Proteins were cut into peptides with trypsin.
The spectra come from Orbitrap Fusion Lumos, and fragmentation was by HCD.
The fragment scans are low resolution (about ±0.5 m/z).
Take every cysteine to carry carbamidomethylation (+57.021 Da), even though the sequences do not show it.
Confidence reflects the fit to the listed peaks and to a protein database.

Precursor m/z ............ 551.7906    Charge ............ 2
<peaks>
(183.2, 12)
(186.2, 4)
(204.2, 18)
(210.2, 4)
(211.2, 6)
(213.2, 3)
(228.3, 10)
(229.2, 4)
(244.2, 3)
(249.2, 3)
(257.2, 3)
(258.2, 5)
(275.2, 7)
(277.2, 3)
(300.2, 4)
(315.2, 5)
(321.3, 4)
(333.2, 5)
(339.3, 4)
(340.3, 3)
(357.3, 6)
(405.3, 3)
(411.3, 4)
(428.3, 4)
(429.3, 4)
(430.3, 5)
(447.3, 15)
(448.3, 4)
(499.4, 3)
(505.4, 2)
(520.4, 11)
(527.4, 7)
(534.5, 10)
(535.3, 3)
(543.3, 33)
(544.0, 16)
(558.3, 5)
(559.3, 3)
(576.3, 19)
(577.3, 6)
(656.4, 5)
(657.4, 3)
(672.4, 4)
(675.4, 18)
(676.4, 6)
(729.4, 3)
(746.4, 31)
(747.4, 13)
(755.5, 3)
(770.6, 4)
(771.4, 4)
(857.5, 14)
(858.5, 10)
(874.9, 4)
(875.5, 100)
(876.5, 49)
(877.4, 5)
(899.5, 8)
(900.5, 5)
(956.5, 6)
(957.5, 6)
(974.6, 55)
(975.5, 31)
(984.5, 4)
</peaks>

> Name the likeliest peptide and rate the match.
* KVEAVENEGK, 99%

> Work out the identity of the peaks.
y2-H2O (186.2), y2 (204.2), b2-H2O (210.2), b2-NH3 (211.2), b2 (228.3), y3-H2O (315.2), y3 (333.2), b3-H2O (339.3), b3 (357.3), b4-NH3 (411.3), b4 (428.3), y4-NH3 (430.3), y4 (447.3), y4 isotope (448.3), a5 (499.4), b5 (527.4), parent-H2O++ (543.3), y5-H2O (558.3), y5 (576.3), y5 isotope (577.3), b6 (656.4), y6 (675.4), y6 isotope (676.4), y7-NH3 (729.4), y7 (746.4), y7 isotope (747.4), b7 (770.6), y8-H2O (857.5), y8 (875.5), y8 isotope (876.5), b8 (899.5), b8 isotope (900.5), y9-NH3 (957.5), y9 (974.6), y9 isotope (975.5)

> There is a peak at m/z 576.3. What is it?
The peak at m/z 576.3 is the ion y5, which here means the last 5 residues (ENEGK), charge 1+.

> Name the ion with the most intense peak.
At m/z 875.5: y8, corresponding to the last 8 residues (EAVENEGK), charge 1+.

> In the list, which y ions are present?
y2, y3, y4, y5, y6, y7, y8 and y9.